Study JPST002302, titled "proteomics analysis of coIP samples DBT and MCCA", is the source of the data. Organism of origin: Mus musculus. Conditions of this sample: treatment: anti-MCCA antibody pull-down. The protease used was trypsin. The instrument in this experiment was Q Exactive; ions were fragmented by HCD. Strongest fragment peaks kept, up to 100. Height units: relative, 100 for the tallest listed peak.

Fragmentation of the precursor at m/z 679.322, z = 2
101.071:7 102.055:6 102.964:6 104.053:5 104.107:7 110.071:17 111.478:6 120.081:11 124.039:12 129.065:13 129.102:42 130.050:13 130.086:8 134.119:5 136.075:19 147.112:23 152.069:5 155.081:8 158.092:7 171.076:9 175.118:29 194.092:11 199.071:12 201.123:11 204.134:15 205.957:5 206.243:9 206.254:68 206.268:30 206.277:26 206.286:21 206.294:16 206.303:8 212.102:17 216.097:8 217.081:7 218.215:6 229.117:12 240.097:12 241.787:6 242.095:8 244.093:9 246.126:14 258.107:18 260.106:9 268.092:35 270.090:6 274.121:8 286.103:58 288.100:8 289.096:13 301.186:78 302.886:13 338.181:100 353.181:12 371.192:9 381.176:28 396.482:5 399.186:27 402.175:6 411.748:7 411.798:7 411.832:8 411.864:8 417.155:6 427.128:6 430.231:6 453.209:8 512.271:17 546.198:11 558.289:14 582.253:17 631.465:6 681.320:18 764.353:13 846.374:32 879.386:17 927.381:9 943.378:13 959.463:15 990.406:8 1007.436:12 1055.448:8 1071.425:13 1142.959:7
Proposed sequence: [+26.0157]-DGSLIC[+57.0215]QAGEPGK
Confidence: good
PTMs: an acetaldehyde adduct on the N-terminus and carbamidomethylation on C6
Theoretical neutral mass: 1356.6344 Da
Bond coverage: 9 of 12
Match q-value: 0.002
From protein: Myomesin 2 (Myom2, Q14BI5)
Residues the ladder does not order: D1-G2, C6-Q7, A8-G9
Peak assignments: y3 (301.186), b3 (286.103), y1-H2O (129.102), b3-H2O (268.092), y8 (846.374), b4-H2O (381.176), b4 (399.186), y1 (147.112), a3 (258.107), b5 (512.271), y9 (959.463), y2 (204.134), y6 (558.289), b2 (199.071), a2 (171.076), a4 (371.192), y1-NH3 (130.086), imm(Q) (101.071), imm(E) (102.055), y4 (430.231), C[+57.0215]QAG internal (417.155)